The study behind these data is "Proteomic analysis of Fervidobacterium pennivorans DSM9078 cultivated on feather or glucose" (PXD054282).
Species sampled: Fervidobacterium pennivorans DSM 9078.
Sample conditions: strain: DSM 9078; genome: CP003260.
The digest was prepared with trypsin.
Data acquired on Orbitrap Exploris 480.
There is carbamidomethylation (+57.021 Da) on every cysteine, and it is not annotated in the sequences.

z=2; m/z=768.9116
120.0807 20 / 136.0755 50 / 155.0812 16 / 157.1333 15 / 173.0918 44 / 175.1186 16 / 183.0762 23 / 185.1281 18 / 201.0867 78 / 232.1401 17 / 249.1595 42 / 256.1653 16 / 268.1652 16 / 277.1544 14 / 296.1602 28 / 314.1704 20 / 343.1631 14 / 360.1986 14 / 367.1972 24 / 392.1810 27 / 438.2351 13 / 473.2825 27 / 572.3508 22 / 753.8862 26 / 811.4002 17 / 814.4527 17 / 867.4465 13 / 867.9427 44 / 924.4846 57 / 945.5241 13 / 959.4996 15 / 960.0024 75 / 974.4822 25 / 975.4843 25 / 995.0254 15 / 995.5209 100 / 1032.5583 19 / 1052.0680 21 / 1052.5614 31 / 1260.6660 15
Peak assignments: 136.0755 imm. Y, 249.1595 a2, 277.1544 b2, 392.1810 b3, 945.5241 y8, 1032.5583 y9, 1260.6660 y11
Candidate: LYDLSSELLNIEK
Est. probability: 0.90
Elemental formula: C69H113N15O24
Error: +0.2 ppm
Explained intensity: 16%
Species: Fervidobacterium pennivorans
Precursor neutral mass: 1535.809 Da
Residues the ladder does not order: L1-Y2, S6-K13
Probably co-isolated: QAIAALIDRDFICNQVLQGR (3+, m/z 767.74): 175.1186 y1, 232.1401 y2, 360.1986 y3, 473.2825 y4, 572.3508 y5, 814.4527 y7, 974.4822 y8